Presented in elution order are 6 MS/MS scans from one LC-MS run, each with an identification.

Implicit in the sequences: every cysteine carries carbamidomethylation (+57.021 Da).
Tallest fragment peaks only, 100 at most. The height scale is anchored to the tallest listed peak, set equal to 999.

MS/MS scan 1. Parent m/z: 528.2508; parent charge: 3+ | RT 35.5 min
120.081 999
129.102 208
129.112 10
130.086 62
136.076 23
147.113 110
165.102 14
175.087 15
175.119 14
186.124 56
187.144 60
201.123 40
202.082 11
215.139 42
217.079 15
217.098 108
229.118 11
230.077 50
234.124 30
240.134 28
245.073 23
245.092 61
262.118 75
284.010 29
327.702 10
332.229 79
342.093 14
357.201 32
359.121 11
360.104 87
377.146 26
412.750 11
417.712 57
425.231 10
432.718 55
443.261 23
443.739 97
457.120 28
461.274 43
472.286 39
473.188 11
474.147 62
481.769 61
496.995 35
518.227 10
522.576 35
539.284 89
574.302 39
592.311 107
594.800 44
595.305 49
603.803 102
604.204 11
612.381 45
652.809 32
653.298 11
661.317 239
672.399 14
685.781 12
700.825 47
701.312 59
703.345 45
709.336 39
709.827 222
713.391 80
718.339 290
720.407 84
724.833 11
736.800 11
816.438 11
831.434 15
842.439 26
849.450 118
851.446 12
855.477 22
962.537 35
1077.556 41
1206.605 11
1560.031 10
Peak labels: y1 +K = 147.113, y3 +GK = 332.229, y4 +E = 461.274, y5 +M = 592.311, y6 +K = 720.407, y7 +E = 849.450, y7^2+ = 425.231, y8 +I = 962.537, y8^2+ = 481.769, y9 +D = 1077.556, y9^2+ = 539.284, y10 +E = 1206.605, y10^2+ = 603.803, y11^2+ +D = 661.317, y12^2+ +N = 718.339, b2 +FN = 262.118, b3 +D = 377.146, y1-H2O = 129.102, y1-NH3 = 130.086, y4-H2O = 443.261, y5-H2O = 574.302, y7-H2O = 831.434, y10-H2O^2+ = 594.800, y11-NH3^2+ = 652.809, y12-H2O^2+ = 709.336, b2-NH3 = 245.092, a2 = 234.124, prec-NH3^3+ = 522.576, int(GK) = 186.124, int(DI-CO) = 201.123, int(ND-CO) = 202.082, int(DI) = 229.118, int(ND) = 230.077, int(DED-H2O) = 342.093, int(NDE) = 359.121, int(DED) = 360.104, int(DEDI) = 473.188, int(NDED) = 474.147, int(EKME) = 518.227, F immonium = 120.081, y10-H2O^2+ isotope = 595.305
First choice: FNDEDIEKMEGKK
Conf.: very strong, 99%

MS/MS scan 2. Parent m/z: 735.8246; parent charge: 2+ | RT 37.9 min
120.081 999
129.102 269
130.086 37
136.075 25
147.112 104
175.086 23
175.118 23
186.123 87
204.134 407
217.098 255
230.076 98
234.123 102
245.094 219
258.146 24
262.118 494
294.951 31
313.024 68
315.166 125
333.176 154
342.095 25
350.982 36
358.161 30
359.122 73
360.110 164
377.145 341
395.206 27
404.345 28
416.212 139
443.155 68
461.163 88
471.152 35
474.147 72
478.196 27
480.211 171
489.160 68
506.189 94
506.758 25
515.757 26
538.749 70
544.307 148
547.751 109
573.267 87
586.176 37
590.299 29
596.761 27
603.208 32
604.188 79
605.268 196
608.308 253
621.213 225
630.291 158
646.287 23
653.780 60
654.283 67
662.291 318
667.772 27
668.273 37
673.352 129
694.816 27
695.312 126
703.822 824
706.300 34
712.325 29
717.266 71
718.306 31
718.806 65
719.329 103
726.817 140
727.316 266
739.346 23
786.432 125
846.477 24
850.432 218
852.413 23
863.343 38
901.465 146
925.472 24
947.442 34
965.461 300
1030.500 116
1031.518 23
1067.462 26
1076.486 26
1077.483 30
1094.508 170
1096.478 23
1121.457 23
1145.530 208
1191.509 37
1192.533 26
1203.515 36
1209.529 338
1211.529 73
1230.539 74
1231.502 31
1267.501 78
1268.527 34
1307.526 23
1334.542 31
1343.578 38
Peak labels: y1 +K = 147.112, y2 +G = 204.134, y3 +E = 333.176, y4 +M[+15.9949] = 480.211, y5 +K = 608.308, y7 +IE = 850.432, y8 +D = 965.461, y9 +E = 1094.508, y9^2+ = 547.751, y10 +D = 1209.529, y10^2+ = 605.268, y11^2+ +N = 662.291, b2 +FN = 262.118, b3 +D = 377.145, b4 +E = 506.189, b5 +D = 621.213, b7 +IE = 863.343, b10 +KM[+15.9949]E = 1267.501, y1-H2O = 129.102, y1-NH3 = 130.086, y2-H2O = 186.123, y3-H2O = 315.166, y4-CH4SO = 416.212, y5-CH4SO = 544.307, y5-H2O = 590.299, y6-CH4SO = 673.352, y7-CH4SO = 786.432, y8-CH4SO = 901.465, y8-H2O = 947.442, y9-CH4SO = 1030.500, y9-H2O = 1076.486, y9-NH3 = 1077.483, y9-CH4SO^2+ = 515.757, y9-H2O^2+ = 538.749, y10-CH4SO = 1145.530, y10-H2O = 1191.509, y10-CH4SO^2+ = 573.267, y10-NH3^2+ = 596.761, y11-CH4SO^2+ = 630.291, y11-NH3^2+ = 653.780, b2-NH3 = 245.094, b4-NH3 = 489.160, b5-H2O = 603.208, b5-NH3 = 604.188, b6-NH3 = 717.266, b10-CH4SO = 1203.515, a2 = 234.123, a4 = 478.196, prec-CH4SO^2+ = 703.822, prec-H2O^2+ = 726.817, prec-NH3^2+ = 727.316, int(ND) = 230.076, int(EK) = 258.146, int(EDI) = 358.161, int(NDE) = 359.122, int(NDED) = 474.147, F immonium = 120.081, y11-NH3^2+ isotope = 654.283
First choice: FNDEDIEKM[+15.9949]EGK
Conf.: very strong, 99%

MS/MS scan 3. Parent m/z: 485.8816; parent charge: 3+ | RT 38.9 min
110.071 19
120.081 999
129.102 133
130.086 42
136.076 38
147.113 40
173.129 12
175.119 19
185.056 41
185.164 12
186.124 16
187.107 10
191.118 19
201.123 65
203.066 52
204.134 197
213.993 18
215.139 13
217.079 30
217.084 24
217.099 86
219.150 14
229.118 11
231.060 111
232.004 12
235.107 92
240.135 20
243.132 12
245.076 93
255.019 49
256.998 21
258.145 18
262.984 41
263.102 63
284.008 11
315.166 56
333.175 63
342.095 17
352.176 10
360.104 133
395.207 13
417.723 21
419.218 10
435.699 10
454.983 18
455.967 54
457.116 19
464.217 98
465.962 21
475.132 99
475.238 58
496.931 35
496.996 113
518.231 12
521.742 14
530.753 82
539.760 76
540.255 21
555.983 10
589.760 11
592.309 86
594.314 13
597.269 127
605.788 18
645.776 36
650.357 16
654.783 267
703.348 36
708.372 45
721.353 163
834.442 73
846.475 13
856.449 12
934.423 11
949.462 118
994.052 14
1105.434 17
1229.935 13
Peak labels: y1 +K = 147.113, y2 +G = 204.134, y3 +E = 333.175, y4 +M = 464.217, y5 +K = 592.309, y6 +E = 721.353, y7 +I = 834.442, y7^2+ = 417.723, y8 +D = 949.462, y8^2+ = 475.238, y9^2+ +E = 539.760, y10^2+ +D = 597.269, y11^2+ +N[+0.9840] = 654.783, b2 +FN[+0.9840] = 263.102, y1-H2O = 129.102, y1-NH3 = 130.086, y2-H2O = 186.124, y2-NH3 = 187.107, y3-H2O = 315.166, y6-H2O = 703.348, y6-H2O^2+ = 352.176, y9-H2O^2+ = 530.753, y11-H2O^2+ = 645.776, b9-H2O = 1105.434, a2 = 235.107, int(DI-CO) = 201.123, int(N[+0.9840]D-CO) = 203.066, int(IE-CO) = 215.139, int(DI) = 229.118, int(N[+0.9840]D) = 231.060, int(EK-H2O) = 240.135, int(IE) = 243.132, int(DE) = 245.076, int(EK) = 258.145, int(N[+0.9840]DE-H2O) = 342.095, int(N[+0.9840]DE) = 360.104, int(N[+0.9840]DED) = 475.132, F immonium = 120.081
First choice: FN[+0.9840]DEDIEKMEGK
Conf.: very strong, 99%

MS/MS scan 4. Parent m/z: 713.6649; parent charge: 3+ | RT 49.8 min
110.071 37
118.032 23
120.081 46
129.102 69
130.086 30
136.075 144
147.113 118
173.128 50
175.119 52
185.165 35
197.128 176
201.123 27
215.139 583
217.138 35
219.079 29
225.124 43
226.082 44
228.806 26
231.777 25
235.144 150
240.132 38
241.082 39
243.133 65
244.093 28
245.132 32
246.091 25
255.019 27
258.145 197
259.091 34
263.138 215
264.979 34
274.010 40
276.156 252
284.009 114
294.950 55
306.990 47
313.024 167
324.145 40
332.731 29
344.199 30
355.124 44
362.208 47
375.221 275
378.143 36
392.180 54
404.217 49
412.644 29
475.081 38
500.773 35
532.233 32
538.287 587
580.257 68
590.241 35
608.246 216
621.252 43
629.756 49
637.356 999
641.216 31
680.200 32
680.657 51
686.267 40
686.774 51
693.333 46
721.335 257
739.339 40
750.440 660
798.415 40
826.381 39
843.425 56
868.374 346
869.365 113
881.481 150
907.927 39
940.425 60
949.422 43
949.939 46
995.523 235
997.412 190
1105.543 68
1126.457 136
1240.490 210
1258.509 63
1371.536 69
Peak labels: y1 +K = 147.113, y2 +E = 276.156, y3 +V = 375.221, y4 +Y = 538.287, y5 +V = 637.356, y6 +I = 750.440, y7 +M = 881.481, b2 +EL = 243.133, b10 = 1258.509, b10^2+ = 629.756, y1-H2O = 129.102, y1-NH3 = 130.086, y2-H2O = 258.145, y15-NH3^2+ = 940.425, b2-H2O = 225.124, b10-H2O = 1240.490, b11-H2O = 1371.536, b11-H2O^2+ = 686.267, a2 = 215.139, int(LM-CO) = 217.138, int(VY-CO) = 235.144, int(EE-H2O) = 241.082, int(LM) = 245.132, int(EE) = 259.091, int(VY) = 263.138, int(MIV) = 344.199, int(VYV) = 362.208, int(YVE) = 392.180, H immonium = 110.071, Y immonium = 136.075, b11-H2O^2+ isotope = 686.774
First choice: ELCTHLMEEN[+0.9840]MIVYVEK
Conf.: very strong, 98%

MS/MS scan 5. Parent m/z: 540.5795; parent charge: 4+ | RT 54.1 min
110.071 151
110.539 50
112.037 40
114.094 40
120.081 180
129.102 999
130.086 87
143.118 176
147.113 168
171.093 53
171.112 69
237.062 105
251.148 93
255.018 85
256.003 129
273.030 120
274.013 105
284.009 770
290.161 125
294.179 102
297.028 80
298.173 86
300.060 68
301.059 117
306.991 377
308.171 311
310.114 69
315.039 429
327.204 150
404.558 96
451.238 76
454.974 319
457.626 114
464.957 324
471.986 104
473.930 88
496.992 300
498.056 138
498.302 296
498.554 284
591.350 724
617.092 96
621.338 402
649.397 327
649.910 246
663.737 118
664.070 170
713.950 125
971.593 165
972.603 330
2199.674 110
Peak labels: y1 +K = 147.113, y2 +F = 294.179, y5 +PSL = 591.350, y9 = 971.593, y12^2+ +PTK = 649.397, y18^3+ = 663.737, y18^4+ = 498.056, b2 +GL = 171.112, b3 +H = 308.171, b6 +LQ[+0.9840]A = 621.338, y1-H2O = 129.102, y1-NH3 = 130.086, b3-H2O = 290.161, a2 = 143.118, int(LPS) = 298.173, int(KPT) = 327.204, H immonium = 110.071, F immonium = 120.081, y18^4+ isotope = 498.302, y18^4+ 2nd isotope = 498.554, y18^3+ isotope = 664.070
First choice: GLHLQ[+0.9840]ALKPTKPGLLPSLFK
Conf.: strong, 90%

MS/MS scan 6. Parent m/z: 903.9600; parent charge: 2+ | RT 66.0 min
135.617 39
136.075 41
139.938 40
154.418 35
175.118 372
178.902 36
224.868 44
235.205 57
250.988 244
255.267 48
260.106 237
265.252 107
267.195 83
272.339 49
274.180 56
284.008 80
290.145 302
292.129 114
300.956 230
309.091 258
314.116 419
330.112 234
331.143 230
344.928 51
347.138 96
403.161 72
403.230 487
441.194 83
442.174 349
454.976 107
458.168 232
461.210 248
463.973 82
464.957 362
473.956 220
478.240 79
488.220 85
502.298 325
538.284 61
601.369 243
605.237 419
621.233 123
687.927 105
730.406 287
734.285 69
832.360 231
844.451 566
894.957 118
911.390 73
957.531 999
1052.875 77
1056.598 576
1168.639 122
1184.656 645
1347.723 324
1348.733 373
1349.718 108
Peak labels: y1 +R = 175.118, y2 +D = 290.145, y3 +I = 403.230, y4 +V = 502.298, y5 +V = 601.369, y6 +E = 730.406, y7 +N = 844.451, y8 +L = 957.531, y9 +V = 1056.598, y10 +Q = 1184.656, y11 +Y = 1347.723, b3 +QAM = 331.143, b3-NH3 = 314.116, b4-H2O = 441.194, b4-NH3 = 442.174, b5-NH3 = 605.237, b7-NH3 = 832.360, prec-NH3^2+ = 894.957, int(MQ) = 260.106, int(QY) = 292.129, Y immonium = 136.075, y11 isotope = 1348.733
First choice: QAMQYQVLNEVVIDR via the M+1 peak
Conf.: strong, 85%

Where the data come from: Taxon: Homo sapiens. Protein digestion was performed with trypsin. Precursors were fragmented using HCD.